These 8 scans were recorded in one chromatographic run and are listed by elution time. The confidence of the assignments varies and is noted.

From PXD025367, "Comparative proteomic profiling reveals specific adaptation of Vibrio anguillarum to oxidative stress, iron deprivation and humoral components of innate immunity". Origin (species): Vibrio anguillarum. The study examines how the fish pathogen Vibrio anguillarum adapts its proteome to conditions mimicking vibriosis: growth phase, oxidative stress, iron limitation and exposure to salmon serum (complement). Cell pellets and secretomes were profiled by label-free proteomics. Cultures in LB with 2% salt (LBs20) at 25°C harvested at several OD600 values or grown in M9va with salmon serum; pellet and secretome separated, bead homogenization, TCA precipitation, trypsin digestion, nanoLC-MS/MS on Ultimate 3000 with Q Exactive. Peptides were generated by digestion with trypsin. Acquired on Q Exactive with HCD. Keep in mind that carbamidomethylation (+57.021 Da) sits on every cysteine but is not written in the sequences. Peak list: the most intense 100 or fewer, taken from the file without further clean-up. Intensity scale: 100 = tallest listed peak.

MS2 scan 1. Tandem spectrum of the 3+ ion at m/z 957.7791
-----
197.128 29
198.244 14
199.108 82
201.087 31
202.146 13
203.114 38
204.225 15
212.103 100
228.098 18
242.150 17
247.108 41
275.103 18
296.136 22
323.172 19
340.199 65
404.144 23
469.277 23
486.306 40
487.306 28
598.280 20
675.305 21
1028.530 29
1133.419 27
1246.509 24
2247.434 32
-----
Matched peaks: 486.31 y4; 1028.53 y10; 275.10 b2; 404.14 b3; 1133.42 b9; 1246.51 b10; 469.28 y4-NH3; 247.11 a2; 340.20 internal PNK
Suggested sequence: [Gln->pyro-Glu]-QYEAENHDYLQGQIGNPTGESAPNKK
Conf.: tentative
Competing matches: none

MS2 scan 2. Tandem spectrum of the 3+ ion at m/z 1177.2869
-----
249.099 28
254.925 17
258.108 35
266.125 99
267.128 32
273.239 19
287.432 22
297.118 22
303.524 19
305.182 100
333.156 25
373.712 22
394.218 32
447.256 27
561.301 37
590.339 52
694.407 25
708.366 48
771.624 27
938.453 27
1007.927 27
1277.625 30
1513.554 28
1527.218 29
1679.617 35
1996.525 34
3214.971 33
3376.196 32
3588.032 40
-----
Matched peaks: 305.18 y3; 447.26 y5; 561.30 y6; 708.37 y7; 266.13 b2; 394.22 b3; 590.34 b5; 249.10 b2-NH3; 258.11 internal EQ; 333.16 internal FNA; 267.13 b2 13C
Suggested sequence: HQKPVPALGQQGGIVEQEAAIDASNVAIFNAATGK
Conf.: tentative
Competing matches: none

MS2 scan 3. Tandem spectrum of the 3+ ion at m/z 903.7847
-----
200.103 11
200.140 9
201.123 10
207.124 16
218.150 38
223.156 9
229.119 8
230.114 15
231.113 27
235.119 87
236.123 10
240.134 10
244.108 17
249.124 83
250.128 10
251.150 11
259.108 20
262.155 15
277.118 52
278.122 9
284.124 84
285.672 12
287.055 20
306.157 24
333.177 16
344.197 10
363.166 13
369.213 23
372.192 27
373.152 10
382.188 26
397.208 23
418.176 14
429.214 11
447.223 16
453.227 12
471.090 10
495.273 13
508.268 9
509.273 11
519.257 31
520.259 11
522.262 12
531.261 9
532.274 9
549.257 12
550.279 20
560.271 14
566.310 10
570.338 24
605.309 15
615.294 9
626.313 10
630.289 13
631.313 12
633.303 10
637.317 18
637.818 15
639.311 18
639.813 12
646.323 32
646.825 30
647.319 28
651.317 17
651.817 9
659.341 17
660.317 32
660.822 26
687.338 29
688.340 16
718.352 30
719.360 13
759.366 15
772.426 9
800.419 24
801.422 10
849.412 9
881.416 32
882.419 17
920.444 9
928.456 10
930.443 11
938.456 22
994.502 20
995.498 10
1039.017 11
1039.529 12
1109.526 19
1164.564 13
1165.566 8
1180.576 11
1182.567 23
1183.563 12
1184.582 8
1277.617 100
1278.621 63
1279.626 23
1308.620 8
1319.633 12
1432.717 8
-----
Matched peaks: 218.15 y2; 333.18 y3; 519.26 y4; 718.35 y6; 881.42 y7; 994.50 y8; 1109.53 y9; 1277.62 y11; 639.31 y11 2+; 1039.02 y18 2+; 277.12 b2; 447.22 b4; 633.30 b5; 938.46 b8; 1182.57 b10; 1319.63 b11; 660.32 b11 2+; 1432.72 b12; 200.14 y2-H2O; 201.12 y2-NH3; 630.29 y5-NH3; 687.34 y12-NH3 2+; 259.11 b2-H2O; 372.19 b3-H2O; 429.21 b4-H2O; 615.29 b5-H2O; 849.41 b7-H2O; 920.44 b8-H2O; 1164.56 b10-H2O; 651.32 b11-H2O 2+; 249.12 a2; 605.31 a5; 200.10 internal AQ; 207.12 internal PH-CO; 223.16 internal HI-CO; 229.12 internal DI; 235.12 internal PH; 244.11 internal GW; 251.15 internal HI; 284.12 internal PAD; 306.16 internal PHA; 363.17 internal YAQ; 373.15 internal WDA; 382.19 internal PFH; 397.21 internal IPAD; 453.23 internal HAPF; 495.27 internal PFHI; 550.28 internal PHAPF; 560.27 internal PADIY; 631.31 internal PADIYA; 236.12 internal PH 13C; 250.13 a2 13C; 278.12 b2 13C; 520.26 y4 13C; 639.81 y11 2+ 13C; 651.82 b11-H2O 2+ 13C; 660.82 b11 2+ 13C; 719.36 y6 13C; 882.42 y7 13C; 995.50 y8 13C; 1165.57 b10-H2O 13C; 1183.56 b10 13C; 1278.62 y11 13C; 1279.63 y11 13C2
Suggested sequence: EFLGWPHAPFHIPADIYAQWDAK
Conf.: confident
Competing matches: none
Precursor error: +5.4 ppm; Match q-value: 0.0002

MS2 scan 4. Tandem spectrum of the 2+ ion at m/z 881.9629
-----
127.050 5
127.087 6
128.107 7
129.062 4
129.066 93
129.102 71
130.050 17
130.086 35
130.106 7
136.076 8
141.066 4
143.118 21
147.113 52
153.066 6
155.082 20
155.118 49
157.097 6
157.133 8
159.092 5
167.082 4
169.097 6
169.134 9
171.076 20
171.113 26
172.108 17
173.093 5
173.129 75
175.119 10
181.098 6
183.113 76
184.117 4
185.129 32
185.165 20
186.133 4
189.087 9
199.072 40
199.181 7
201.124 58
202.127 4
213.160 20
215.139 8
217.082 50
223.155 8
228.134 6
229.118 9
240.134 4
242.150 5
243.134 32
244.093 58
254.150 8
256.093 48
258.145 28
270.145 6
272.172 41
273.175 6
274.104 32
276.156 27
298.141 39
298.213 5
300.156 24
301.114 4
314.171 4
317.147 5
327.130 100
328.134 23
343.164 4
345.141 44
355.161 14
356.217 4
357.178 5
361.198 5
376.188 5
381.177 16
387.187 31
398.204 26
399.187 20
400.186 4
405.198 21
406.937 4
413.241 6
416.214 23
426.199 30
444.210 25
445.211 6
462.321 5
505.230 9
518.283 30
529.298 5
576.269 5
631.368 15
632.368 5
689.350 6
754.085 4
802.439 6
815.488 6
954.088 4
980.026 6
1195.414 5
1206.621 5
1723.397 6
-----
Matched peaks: 147.11 y1; 276.16 y2; 405.20 y3; 518.28 y4; 631.37 y5; 815.49 y7; 1206.62 y10; 129.07 b2; 244.09 b3; 345.14 b4; 444.21 b5; 129.10 y1-H2O; 130.09 y1-NH3; 258.15 y2-H2O; 387.19 y3-H2O; 327.13 b4-H2O; 426.20 b5-H2O; 317.15 a4; 416.21 a5; 256.09 internal GDT-H2O; 274.10 internal GDT; 298.21 internal LAL; 300.16 internal DLA; 356.22 internal LLE; 376.19 internal FDL; 413.24 internal DLAL; 505.23 internal IEFD; 130.11 y1-H2O 13C; 328.13 b4-H2O 13C; 445.21 b5 13C; 632.37 y5 13C
Suggested sequence: AGDTVIEFDLALLEEK
Conf.: confident
Competing matches: none
Precursor error: +4.3 ppm; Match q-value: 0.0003

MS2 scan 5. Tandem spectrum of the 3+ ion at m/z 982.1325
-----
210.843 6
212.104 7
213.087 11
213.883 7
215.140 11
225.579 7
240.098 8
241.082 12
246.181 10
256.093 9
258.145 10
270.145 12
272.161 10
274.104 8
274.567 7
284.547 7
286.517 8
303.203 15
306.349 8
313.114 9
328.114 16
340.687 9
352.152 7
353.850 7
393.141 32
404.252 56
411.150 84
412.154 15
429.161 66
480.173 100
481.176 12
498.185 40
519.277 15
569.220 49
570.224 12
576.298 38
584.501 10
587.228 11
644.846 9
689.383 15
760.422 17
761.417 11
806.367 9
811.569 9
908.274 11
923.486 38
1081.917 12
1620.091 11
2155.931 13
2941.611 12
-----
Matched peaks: 246.18 y2; 303.20 y3; 404.25 y4; 519.28 y5; 576.30 y6; 689.38 y7; 760.42 y8; 923.49 y9; 241.08 b2; 328.11 b3; 429.16 b4; 587.23 b6; 411.15 b4-H2O; 498.19 b5-H2O; 569.22 b6-H2O; 213.09 a2; 215.14 internal IT; 256.09 internal GDT-H2O; 258.15 internal TGV; 272.16 internal SAI; 274.10 internal GDT; 412.15 b4-H2O 13C; 570.22 b6-H2O 13C
Suggested sequence: [Gln->pyro-Glu]-QESTSAITDNNADGYSLSAIYAIGDTGVK
Conf.: fairly confident
Competing matches: none
Precursor error: +4.6 ppm; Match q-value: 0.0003

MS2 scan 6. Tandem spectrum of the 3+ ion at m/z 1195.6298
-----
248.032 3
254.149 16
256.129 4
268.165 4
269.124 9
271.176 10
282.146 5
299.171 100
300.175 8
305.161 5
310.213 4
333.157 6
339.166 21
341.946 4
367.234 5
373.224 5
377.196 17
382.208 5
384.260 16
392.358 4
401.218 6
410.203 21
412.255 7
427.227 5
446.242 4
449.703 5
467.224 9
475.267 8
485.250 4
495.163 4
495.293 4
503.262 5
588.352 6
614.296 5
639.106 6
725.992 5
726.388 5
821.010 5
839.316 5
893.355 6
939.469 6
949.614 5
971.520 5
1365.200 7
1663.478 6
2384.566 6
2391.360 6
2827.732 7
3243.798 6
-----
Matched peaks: 377.20 y3; 410.20 y7 2+; 299.17 b3; 412.26 b4; 282.15 b3-NH3; 726.39 b8-H2O; 271.18 a3; 384.26 a4; 268.17 internal IPG; 269.12 internal PGN; 333.16 internal GAGF; 382.21 internal IPGN; 300.18 b3 13C
Suggested sequence: IQGIGAGFIPGNLDLSLIDRVEAVTSEEAIEMAR
Conf.: tentative
Competing matches: none

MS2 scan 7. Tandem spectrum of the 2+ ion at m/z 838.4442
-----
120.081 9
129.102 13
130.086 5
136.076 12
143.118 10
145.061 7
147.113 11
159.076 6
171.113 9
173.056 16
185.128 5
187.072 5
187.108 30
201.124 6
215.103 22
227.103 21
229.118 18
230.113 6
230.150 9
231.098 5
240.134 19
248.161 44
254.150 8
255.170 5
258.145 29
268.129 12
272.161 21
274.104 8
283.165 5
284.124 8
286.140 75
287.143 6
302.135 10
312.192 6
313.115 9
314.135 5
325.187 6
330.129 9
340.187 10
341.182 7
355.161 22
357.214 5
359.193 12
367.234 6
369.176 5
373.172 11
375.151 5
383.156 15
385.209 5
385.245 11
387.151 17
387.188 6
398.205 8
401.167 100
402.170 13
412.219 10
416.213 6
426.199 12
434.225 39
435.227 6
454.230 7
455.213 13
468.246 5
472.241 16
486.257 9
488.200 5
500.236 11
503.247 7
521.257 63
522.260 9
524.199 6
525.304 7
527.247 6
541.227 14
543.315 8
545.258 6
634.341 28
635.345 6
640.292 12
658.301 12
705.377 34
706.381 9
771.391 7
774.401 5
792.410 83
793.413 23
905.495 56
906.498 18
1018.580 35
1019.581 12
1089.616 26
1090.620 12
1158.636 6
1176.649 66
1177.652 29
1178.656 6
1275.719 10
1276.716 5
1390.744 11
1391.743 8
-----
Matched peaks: 147.11 y1; 248.16 y2; 434.23 y4; 521.26 y5; 634.34 y6; 705.38 y7; 792.41 y8; 905.50 y9; 1018.58 y10; 1089.62 y11; 1176.65 y12; 1275.72 y13; 1390.74 y14; 173.06 b2; 286.14 b3; 401.17 b4; 500.24 b5; 658.30 b7; 771.39 b8; 129.10 y1-H2O; 130.09 y1-NH3; 230.15 y2-H2O; 359.19 y3-H2O; 416.21 y4-H2O; 503.25 y5-H2O; 774.40 y8-H2O; 1158.64 y12-H2O; 268.13 b3-H2O; 383.16 b4-H2O; 640.29 b7-H2O; 145.06 a2; 258.15 a3; 373.17 a4; 472.24 a5; 143.12 internal GI-CO; 159.08 internal SA; 171.11 internal GI; 185.13 internal AL; 187.07 internal GE; 187.11 internal VS; 201.12 internal IS; 215.10 internal DV; 229.12 internal ID; 231.10 internal ET; 254.15 internal SAL-H2O; 272.16 internal SAL; 274.10 internal SGE; 284.12 internal DVS-H2O; 302.14 internal DVS; 375.15 internal SGET; 385.21 internal GIDV; 385.25 internal SALI; 387.19 internal LSGE; 287.14 b3 13C; 402.17 b4 13C; 435.23 y4 13C; 522.26 y5 13C; 635.35 y6 13C; 706.38 y7 13C; 793.41 y8 13C; 906.50 y9 13C; 1019.58 y10 13C; 1090.62 y11 13C; 1177.65 y12 13C; 1178.66 y12 13C2; 1276.72 y13 13C; 1391.74 y14 13C
Suggested sequence: DGIDVSALISALSGETK
Conf.: confident
Competing matches: none
Precursor error: +3.7 ppm; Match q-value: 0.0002

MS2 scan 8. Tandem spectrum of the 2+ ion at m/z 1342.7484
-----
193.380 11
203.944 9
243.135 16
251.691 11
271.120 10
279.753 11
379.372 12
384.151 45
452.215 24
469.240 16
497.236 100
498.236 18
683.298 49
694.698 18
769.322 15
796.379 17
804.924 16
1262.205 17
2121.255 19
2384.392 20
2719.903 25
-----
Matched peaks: 384.15 b4; 497.24 b5; 683.30 b7; 796.38 b8; 469.24 a5; 243.14 internal IE; 498.24 b5 13C
Suggested sequence: [Gln->pyro-Glu]-QGTNIEGLLEAILLQAEVLELHAVK
Conf.: tentative
Competing matches: none